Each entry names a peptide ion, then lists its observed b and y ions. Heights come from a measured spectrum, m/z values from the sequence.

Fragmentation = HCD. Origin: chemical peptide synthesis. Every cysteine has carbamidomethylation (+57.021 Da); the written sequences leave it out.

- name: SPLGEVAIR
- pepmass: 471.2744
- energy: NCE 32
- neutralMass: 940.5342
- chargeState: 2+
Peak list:
644.373;100 y(6)
757.457;53 y(7)
185.092;32 b(2)
427.758;25 y(8)(2+)
458.309;18 y(4)
587.351;11 y(5)
175.119;8 y(1)
359.240;7 y(3)
298.176;7 b(3)
355.198;3 b(4)
854.509;2 y(8)
288.203;2 y(2)
484.240;2 b(5)
767.430;1 b(8)
379.232;1 y(7)(2+)
654.346;1 b(7)
583.309;1 b(6)

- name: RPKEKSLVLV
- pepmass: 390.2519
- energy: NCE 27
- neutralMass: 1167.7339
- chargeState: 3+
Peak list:
469.793;100 b(8)(2+)
526.335;55 b(9)(2+)
118.086;24 y(1)
420.259;13 b(7)(2+)
231.170;10 y(2)
839.510;5 b(7)
639.394;3 b(5)
254.161;3 b(2)
938.578;3 b(8)
726.426;2 b(6)
511.299;2 b(4)
320.200;1 b(5)(2+)
382.256;1 b(3)
363.716;1 b(6)(2+)

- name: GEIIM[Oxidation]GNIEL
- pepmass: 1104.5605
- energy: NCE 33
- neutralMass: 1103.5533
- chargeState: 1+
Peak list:
300.155;100 b(3)
413.239;35 b(4)
187.071;23 b(2)
560.275;18 b(5)
731.339;16 b(7)
617.296;11 b(6)
844.423;11 b(8)
692.328;4 y(6)
805.412;2 y(7)

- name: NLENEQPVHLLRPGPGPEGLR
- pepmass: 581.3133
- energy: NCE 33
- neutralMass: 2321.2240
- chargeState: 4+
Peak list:
797.962;100 y(15)(2+)
699.902;41 y(13)(2+)
631.372;28 y(12)(2+)
532.311;17 y(15)(3+)
574.830;15 y(11)(2+)
699.040;14 y(19)(3+)
879.468;13 y(9)
228.134;12 b(2)
656.025;11 y(18)(3+)
861.992;10 y(16)(2+)
466.937;10 y(13)(3+)
175.119;9 y(1)
749.436;9 y(14)(2+)
518.288;6 y(10)(2+)
644.338;5 b(11)(2+)
926.513;5 y(17)(2+)
357.177;3 b(3)
660.010;3 b(18)(3+)
628.341;3 y(6)
345.224;3 y(3)
736.734;2 y(20)(3+)
618.011;2 y(17)(3+)
989.511;2 b(18)(2+)
725.394;2 y(7)
288.203;2 y(2)
722.389;2 b(12)(2+)

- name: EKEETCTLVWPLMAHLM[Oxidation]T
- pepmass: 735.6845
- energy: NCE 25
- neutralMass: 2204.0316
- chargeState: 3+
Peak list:
929.458;100 y(8)
1090.509;45 b(9)
465.233;44 y(8)(2+)
558.272;39 y(9)(2+)
1115.538;23 y(9)
991.440;20 b(8)
1276.588;16 b(10)
638.798;12 b(10)(2+)
588.281;11 y(5)
832.406;9 y(7)
719.321;9 y(6)
878.356;8 b(7)
496.224;8 b(8)(2+)
545.758;6 b(9)(2+)
1214.606;5 y(10)
687.324;4 b(11)(2+)
517.244;2 y(4)

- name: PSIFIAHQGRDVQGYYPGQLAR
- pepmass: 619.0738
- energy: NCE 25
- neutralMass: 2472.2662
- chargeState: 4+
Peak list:
641.373;100 y(6)
321.190;78 y(6)(2+)
835.426;49 b(15)(2+)
753.894;33 b(14)(2+)
557.286;21 b(15)(3+)
916.958;21 b(16)(2+)
544.320;15 y(5)
502.932;13 b(14)(3+)
402.722;13 y(7)(2+)
611.641;11 b(16)(3+)
792.745;10 y(21)(3+)
804.436;8 y(7)
763.734;6 y(20)(3+)
483.925;5 b(13)(3+)
185.092;5 b(2)
725.383;5 b(13)(2+)
854.432;4 y(15)(2+)
487.299;4 y(4)
726.040;4 y(19)(3+)
790.402;3 y(14)(2+)
484.253;3 y(8)(2+)
359.240;3 y(3)
383.716;3 b(7)(2+)
615.643;2 y(16)(3+)
175.119;2 y(1)
629.366;2 b(6)
246.156;2 y(2)
298.176;2 b(3)
661.354;2 b(12)(2+)
445.245;2 b(4)
447.745;2 b(8)(2+)
1024.521;2 y(9)
922.961;1 y(16)(2+)
639.322;1 y(17)(3+)
743.380;1 b(20)(3+)
677.017;1 y(18)(3+)
441.239;1 b(12)(3+)
766.425;1 b(7)
662.999;1 b(18)(3+)
967.500;1 y(8)
408.216;1 b(11)(3+)

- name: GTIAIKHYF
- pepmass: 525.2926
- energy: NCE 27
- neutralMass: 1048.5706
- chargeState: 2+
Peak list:
778.425;100 y(6)
446.258;75 y(7)(2+)
707.388;48 y(5)
166.086;44 y(1)
329.150;42 y(2)
466.208;38 y(3)
442.753;37 b(8)(2+)
594.303;37 y(4)
343.198;31 b(4)
891.509;28 y(7)
721.436;23 b(7)
389.716;19 y(6)(2+)
159.076;16 b(2)
272.160;13 b(3)
456.282;10 b(5)
361.221;10 b(7)(2+)
496.782;9 y(8)(2+)
884.499;6 b(8)
584.377;4 b(6)

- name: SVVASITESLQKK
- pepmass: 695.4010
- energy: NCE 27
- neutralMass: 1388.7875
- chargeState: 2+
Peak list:
602.351;100 y(11)(2+)
833.473;62 y(7)
1033.589;62 y(9)
1104.626;60 y(10)
187.108;52 b(2)
286.176;48 b(3)
552.817;36 y(10)(2+)
1203.694;30 y(11)
946.557;26 y(8)
357.213;21 b(4)
732.425;16 y(6)
603.382;15 y(5)
517.298;14 y(9)(2+)
444.245;10 b(5)
275.208;8 y(2)
147.113;7 y(1)
403.266;7 y(3)
651.885;6 y(12)(2+)
516.350;4 y(4)
658.377;3 b(7)
557.329;2 b(6)
1115.594;2 b(11)
473.782;2 y(8)(2+)
622.348;2 b(12)(2+)
874.452;1 b(9)

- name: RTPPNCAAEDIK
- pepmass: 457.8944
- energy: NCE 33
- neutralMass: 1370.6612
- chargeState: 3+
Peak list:
575.304;100 y(5)
566.305;78 b(5)
258.156;71 b(2)
260.197;67 y(2)
646.341;42 y(6)
147.113;34 y(1)
504.266;24 y(4)
355.209;24 b(3)
283.656;22 b(5)(2+)
363.671;22 b(6)(2+)
375.224;20 y(3)
806.371;18 y(7)
178.108;12 b(3)(2+)
226.634;11 b(4)(2+)
726.335;10 b(6)
920.414;4 y(8)
403.689;3 y(7)(2+)
797.372;2 b(7)
288.155;2 y(5)(2+)
452.262;2 b(4)
509.237;1 y(9)(2+)
434.708;1 b(8)(2+)
399.190;1 b(7)(2+)
557.763;1 y(10)(2+)

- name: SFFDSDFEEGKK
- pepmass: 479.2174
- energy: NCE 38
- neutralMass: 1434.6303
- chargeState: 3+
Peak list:
235.108;100 b(2)
147.113;66 y(1)
939.442;20 y(8)
332.229;20 y(3)
737.383;18 y(6)
1054.469;17 y(9)
461.272;16 y(4)
590.314;11 y(5)
852.410;10 y(7)
275.208;8 y(2)
470.225;7 y(8)(2+)

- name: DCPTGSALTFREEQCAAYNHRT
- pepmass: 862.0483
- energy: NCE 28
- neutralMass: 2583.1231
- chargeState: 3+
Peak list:
1155.040;100 y(20)(2+)
1055.990;42 y(18)(2+)
276.065;33 b(2)
1106.514;25 y(19)(2+)
983.963;16 y(16)(2+)
948.445;14 y(15)(2+)
891.902;14 y(14)(2+)
1027.479;11 y(17)(2+)
841.379;7 y(13)(2+)
761.369;5 y(6)
690.332;4 y(5)
527.268;4 y(4)
832.406;3 y(7)
474.165;2 b(4)
992.437;2 y(8)
1120.495;2 y(9)
767.844;2 y(12)(2+)
413.226;2 y(3)
531.187;1 b(5)
276.167;1 y(2)
381.188;1 y(6)(2+)
373.118;1 b(3)
618.219;1 b(6)
689.256;1 b(7)
120.066;1 y(1)

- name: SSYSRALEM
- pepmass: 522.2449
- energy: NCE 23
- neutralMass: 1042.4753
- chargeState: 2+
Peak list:
765.389;100 b(7)
894.432;98 b(8)
869.419;80 y(7)
150.058;64 y(1)
706.355;51 y(6)
435.213;41 y(7)(2+)
175.071;40 b(2)
447.719;33 b(8)(2+)
279.101;30 y(2)
652.305;14 b(6)
619.323;10 y(5)
581.268;10 b(5)
478.729;9 y(8)(2+)
956.451;6 y(8)
338.135;5 b(3)
383.198;5 b(7)(2+)
392.185;4 y(3)
425.167;3 b(4)
326.656;2 b(6)(2+)